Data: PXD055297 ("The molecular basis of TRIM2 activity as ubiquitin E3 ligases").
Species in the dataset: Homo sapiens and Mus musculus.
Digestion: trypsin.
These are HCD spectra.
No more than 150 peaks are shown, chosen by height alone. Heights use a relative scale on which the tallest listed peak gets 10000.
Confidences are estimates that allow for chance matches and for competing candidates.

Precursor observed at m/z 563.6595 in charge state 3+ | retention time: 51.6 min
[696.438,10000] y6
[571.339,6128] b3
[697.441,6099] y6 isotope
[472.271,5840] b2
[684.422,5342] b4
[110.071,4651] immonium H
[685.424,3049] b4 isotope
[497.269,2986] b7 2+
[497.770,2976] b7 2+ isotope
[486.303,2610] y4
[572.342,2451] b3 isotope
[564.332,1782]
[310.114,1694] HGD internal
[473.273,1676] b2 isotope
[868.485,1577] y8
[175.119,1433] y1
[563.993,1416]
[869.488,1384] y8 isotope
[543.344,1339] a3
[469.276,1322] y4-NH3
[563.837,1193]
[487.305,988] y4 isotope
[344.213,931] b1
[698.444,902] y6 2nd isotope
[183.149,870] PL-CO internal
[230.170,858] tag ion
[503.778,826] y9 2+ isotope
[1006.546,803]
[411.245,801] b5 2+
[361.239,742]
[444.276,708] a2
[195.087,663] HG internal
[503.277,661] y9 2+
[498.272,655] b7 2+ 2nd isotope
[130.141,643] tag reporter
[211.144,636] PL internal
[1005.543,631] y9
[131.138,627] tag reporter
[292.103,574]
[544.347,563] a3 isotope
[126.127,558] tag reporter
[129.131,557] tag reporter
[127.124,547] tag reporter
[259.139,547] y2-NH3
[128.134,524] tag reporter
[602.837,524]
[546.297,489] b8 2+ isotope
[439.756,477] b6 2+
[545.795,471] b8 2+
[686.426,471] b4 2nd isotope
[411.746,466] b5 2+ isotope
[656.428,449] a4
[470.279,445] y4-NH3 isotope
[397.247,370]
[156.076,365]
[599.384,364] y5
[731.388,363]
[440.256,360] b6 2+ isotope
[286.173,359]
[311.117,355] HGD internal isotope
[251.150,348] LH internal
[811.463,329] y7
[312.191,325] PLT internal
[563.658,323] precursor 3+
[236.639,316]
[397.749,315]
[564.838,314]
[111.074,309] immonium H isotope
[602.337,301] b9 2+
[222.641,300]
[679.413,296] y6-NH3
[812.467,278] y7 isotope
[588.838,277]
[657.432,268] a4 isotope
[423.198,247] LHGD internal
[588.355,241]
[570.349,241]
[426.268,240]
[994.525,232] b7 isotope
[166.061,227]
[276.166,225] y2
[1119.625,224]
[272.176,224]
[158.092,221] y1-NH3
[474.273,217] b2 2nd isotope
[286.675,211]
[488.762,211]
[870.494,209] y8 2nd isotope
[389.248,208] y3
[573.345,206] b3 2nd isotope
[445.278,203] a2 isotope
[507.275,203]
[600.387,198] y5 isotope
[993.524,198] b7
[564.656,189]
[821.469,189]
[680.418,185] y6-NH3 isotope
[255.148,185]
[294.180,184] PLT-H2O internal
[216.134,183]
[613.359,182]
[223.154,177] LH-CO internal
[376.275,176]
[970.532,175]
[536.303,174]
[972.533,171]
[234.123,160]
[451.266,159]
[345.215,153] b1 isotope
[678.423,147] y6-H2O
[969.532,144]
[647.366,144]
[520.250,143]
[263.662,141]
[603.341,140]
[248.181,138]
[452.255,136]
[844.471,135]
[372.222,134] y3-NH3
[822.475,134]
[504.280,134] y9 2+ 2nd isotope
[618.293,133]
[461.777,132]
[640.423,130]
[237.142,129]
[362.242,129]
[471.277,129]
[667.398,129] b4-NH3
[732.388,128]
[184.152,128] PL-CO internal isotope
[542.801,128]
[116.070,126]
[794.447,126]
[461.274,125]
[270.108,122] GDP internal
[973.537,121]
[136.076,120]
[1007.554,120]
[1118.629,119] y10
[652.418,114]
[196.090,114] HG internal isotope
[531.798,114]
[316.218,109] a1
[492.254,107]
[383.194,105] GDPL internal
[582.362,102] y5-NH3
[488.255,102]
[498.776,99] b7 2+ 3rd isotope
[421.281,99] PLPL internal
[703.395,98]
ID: [TMT6plex]-NQVLHGDPLPLTR
Estimated confidence: 0.99
Molecular formula: C72[13C]4H126N21[15N]O21; Monoisotopic mass: 1687.9572 Da; Error: -0.3 ppm; Share of listed intensity explained: 84%; Bonds covered: 12 of 12; Species: Mus musculus; Neutral mass: 1687.957 Da; Order not shown by the fragments: none